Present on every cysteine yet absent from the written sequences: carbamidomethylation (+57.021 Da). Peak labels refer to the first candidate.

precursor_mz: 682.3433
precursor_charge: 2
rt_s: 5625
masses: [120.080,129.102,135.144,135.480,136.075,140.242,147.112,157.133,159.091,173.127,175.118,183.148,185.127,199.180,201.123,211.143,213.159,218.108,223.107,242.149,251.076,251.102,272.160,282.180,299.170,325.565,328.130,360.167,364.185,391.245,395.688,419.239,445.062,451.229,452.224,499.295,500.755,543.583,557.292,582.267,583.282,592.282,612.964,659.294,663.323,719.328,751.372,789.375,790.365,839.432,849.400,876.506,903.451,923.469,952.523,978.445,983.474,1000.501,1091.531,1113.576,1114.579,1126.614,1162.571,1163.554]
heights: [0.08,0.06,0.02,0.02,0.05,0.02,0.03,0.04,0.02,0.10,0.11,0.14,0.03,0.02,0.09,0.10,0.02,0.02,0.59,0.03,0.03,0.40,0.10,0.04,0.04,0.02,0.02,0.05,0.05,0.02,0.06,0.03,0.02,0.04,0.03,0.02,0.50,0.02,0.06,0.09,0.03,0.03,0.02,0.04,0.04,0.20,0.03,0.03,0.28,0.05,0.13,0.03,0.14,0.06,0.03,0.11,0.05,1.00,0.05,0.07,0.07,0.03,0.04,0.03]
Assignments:
y(1) +R 175.118
y(3) +FE 451.229
y(4) +M 582.267
y(5) +H 719.328
y(5)++ 360.167
y(6) +A 790.365
y(6)++ 395.688
y(7) +L 903.451
y(7)++ 452.224
y(8) +P 1000.501
y(8)++ 500.755
y(9) +L 1113.576
y(9)++ 557.292
b(2) +SY 251.102
b(3) +L 364.185
y(8)-NH3 983.474
a(2) 223.107
int LA-CO 157.133
int LP-CO 183.148
int LA 185.127
int LP 211.143
int PLA 282.180
int PLAH 419.239
immonium F 120.080
immonium Y 136.075
y(9) isotope 1114.579
Assignment: SYLPLAHMFER (99%)
Intensity explained: 74%
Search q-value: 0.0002
Precursor neutral mass: 1362.672 Da
Specificity: one end was not made by the enzyme

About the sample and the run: The sample under study is from Homo sapiens. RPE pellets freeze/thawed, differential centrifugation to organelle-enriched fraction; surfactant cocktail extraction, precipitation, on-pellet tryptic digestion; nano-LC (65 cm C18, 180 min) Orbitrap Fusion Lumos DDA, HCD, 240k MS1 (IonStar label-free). Experimental condition: material: retinal pigment epithelium, organelle-enriched fraction; clinical group: early AMD (Minnesota Grading System stage 2). Proteins were digested with trypsin. For these measurements the instrument was Orbitrap Fusion Lumos.